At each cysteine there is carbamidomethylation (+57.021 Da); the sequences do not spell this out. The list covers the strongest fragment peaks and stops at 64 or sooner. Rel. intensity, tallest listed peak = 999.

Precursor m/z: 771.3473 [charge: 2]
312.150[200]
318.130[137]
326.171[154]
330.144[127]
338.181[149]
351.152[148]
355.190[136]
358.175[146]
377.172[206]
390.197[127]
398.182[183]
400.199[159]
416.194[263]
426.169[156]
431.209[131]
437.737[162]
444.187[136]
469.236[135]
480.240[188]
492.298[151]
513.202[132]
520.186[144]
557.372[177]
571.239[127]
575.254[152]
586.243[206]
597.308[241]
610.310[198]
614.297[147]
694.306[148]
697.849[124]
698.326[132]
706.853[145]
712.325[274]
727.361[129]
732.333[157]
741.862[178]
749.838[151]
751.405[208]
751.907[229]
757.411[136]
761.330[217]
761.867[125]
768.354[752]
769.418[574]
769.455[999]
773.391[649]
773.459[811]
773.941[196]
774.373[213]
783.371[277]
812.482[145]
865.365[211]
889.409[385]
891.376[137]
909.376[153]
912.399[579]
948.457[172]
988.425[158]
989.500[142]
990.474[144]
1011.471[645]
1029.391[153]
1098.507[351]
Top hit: EAGWSVEADGTTYR, almost certain, 99%
Modifications: none
Theoretical neutral mass: 1540.6794 Da
Backbone bonds with an ion: 7 of 13
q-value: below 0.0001
Neutral mass: 1540.680 Da
Order not fixed by the main ion series: E1-W4, G10-T12, Y13-R14
Assignments: 1011.471: y9 | 912.399: y8 | 1098.507: y10 | 783.371: y7 | 712.325: y6 | 416.194: a4 | 597.308: y5 | 338.181: y2 | 694.306: y6-18 | 444.187: b4 | 513.202: b5-18

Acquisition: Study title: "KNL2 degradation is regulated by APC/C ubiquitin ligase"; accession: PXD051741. The specimen is from Arabidopsis thaliana. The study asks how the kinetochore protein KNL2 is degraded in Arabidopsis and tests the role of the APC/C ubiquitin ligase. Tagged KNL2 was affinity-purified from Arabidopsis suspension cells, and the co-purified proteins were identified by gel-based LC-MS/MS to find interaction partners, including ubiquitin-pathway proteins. The sample: extract: IgG bead affinity purification, in-gel tryptic digest. The digest was prepared with trypsin. The data come from maXis.